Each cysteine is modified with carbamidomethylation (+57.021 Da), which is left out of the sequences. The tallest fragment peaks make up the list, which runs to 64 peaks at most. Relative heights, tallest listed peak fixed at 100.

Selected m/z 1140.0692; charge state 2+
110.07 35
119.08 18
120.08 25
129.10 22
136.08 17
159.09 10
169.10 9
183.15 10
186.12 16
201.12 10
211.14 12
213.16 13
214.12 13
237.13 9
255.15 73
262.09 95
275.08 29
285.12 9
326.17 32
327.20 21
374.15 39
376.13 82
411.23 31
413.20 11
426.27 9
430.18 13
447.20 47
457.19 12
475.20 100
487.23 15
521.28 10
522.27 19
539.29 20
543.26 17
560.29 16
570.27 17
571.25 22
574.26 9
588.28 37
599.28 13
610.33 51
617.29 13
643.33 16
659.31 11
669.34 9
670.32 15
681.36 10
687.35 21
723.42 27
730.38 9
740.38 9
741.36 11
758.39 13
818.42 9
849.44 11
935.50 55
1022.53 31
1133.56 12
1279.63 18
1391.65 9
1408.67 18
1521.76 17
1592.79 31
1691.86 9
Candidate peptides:
1. TCNVLVALEEQSPDIAQGVHV, probability 0.99
Mods: only the fixed ones
Molecular formula: C97H159N27O34S
Calculated monoisotopic mass: 2278.1263 Da
Error: -1.1 ppm
Explained intensity: 79%
Bonds covered: 15 of 20
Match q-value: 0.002
Neutral mass: 2278.124 Da
Peptide ends: one end was not made by the enzyme
Fragment annotation: 255.15: y2 +HV, 411.23: y4 +GV, 539.29: y5 +Q, 610.33: y6 +A, 723.42: y7 +I, 935.50: y9 +PD, 1022.53: y10 +S, 1279.63: y12 +EQ, 1408.67: y13 +E, 1521.76: y14 +L, 1592.79: y15 +A, 1691.86: y16 +V, 262.09: b2 +TC, 376.13: b3 +N, 475.20: b4 +V, 588.28: b5 +L, 687.35: b6 +V, 758.39: b7 +A, 237.13: y2-H2O, 522.27: y5-NH3, 1133.56: y11-NH3, 1391.65: y13-NH3, 457.19: b4-H2O, 570.27: b5-H2O, 669.34: b6-H2O, 670.32: b6-NH3, 740.38: b7-H2O, 741.36: b7-NH3, 447.20: a4, 560.29: a5, 186.12: internal-NV-CO, 213.16: internal-VL, 214.12: internal-NV, 275.08: internal-CN, 326.17: internal-PDI, 327.20: internal-NVL, 374.15: internal-CNV, 413.20: internal-SPDI, 426.27: internal-NVLV, 487.23: internal-CNVL, 110.07: imm H

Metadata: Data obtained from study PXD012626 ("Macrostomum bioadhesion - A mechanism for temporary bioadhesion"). The analysed material came from Macrostomum lignano. Recorded for this sample: strain: DV1. The digest was prepared with trypsin. MS2 spectra: HCD, acquired on Q Exactive.